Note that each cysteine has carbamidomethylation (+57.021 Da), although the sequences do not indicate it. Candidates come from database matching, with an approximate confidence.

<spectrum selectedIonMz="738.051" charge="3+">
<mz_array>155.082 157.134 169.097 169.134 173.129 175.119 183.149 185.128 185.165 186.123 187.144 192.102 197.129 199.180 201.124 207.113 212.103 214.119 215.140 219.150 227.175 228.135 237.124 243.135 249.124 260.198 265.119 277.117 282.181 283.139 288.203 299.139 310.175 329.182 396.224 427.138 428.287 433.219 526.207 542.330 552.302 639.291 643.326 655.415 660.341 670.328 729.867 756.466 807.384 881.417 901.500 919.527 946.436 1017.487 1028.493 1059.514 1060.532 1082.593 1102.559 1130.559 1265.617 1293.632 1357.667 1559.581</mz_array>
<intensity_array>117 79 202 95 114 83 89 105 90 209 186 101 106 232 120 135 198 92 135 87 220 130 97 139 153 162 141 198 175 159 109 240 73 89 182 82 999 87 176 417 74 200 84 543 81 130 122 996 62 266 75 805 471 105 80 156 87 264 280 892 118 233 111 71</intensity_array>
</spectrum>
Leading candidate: GNDQVRFELAYYTINPAIK (99%)
Modifications: none
Bonds covered: 10 of 18
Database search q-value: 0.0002
Protein: Argininosuccinate synthase (BJF96_g8571, A0A2J8D106)
Location: 123-141
Neutral mass: 2211.131 Da
Order taken from the database: G1-R6, F7-E8, P16-A17, I18-K19
Ions assigned: 260.20 y2, 428.29 y4, 542.33 y5, 655.42 y6, 756.47 y7, 919.53 y8, 1082.59 y9, 670.33 b6, 946.44 b8, 1059.51 b9, 1130.56 b10, 1293.63 b11, 1102.56 a10, 157.13 internal LA-CO, 169.10 internal PA, 185.13 internal LA, 187.14 internal TI-CO, 197.13 internal TI-H2O, 212.10 internal NP, 215.14 internal TI, 228.14 internal QV, 237.12 internal YT-CO, 243.14 internal EL, 249.12 internal FE-CO, 265.12 internal YT, 277.12 internal FE, 282.18 internal PAI, 283.14 internal NPA, 329.18 internal TIN, 396.22 internal INPA, 433.22 internal RFE

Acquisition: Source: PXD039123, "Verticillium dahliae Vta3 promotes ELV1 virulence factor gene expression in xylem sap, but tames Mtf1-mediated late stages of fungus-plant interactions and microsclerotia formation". The origin of the sample is Verticillium dahliae JR2. Sample conditions: strain: JR2; material: mycelium; medium: potato dextrose medium; time: 5 days growth; extract: GFP-Trap pull-down eluate. The enzyme used for digestion was trypsin. MS instrument: Q Exactive HF. Fragments with a clear isotope pattern were recalculated as singly charged ions.